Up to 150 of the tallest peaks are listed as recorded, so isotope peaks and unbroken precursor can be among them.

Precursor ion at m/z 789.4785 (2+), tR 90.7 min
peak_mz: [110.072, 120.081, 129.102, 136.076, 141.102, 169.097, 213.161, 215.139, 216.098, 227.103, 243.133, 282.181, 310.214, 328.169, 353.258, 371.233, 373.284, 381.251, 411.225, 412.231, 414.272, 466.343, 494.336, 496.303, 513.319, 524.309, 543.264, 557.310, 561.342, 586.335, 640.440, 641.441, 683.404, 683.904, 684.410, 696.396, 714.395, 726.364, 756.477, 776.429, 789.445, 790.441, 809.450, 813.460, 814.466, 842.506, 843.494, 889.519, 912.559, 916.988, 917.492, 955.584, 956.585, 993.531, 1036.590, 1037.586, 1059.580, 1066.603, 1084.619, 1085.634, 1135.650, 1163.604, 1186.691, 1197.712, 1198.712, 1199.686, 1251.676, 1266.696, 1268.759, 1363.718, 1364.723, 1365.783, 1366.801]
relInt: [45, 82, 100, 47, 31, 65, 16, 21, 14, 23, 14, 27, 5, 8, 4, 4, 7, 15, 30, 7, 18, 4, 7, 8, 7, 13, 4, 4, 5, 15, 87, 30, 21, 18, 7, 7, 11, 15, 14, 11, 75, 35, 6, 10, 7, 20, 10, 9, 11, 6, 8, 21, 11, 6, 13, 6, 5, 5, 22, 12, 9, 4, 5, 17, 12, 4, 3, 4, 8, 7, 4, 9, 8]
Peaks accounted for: y3 +LLK 373.284, y6 +PGL 640.440, y8 +SD 842.506, y9 +L 955.584, y10 +E 1084.619, y11 +L 1197.712, y12 +A 1268.759, y13 +P 1365.783, y13²⁺ 683.404, b2 +VL 213.161, b3 +P 310.214, b4 +A 381.251, b5 +L 494.336, y1-H2O 129.102, y10-H2O 1066.603, a4 353.258, a5 466.343, int(LPA) 282.181, int(PALE) 411.225, int(PALEL) 524.309, int(PALE)+i 412.231, y6+i 641.441, y13²⁺+i 683.904, y13²⁺+2i 684.410, y9+i 956.585, y11+i 1198.712
Top candidate: VLPALELSDPGLLLK (high, 99%)
Modified residues: none | Theoretical neutral mass: 1576.9440 Da | Matched intensity: 42% | Bonds covered: 8 of 14 | Measured neutral mass: 1576.942 Da

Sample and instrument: The sample originates from Mus musculus. Conditions of this sample: material: nuclear extract; extract: GFP-trap immunoprecipitate. Enzyme: trypsin. Instrument: Q Exactive HF-X; fragmentation: HCD.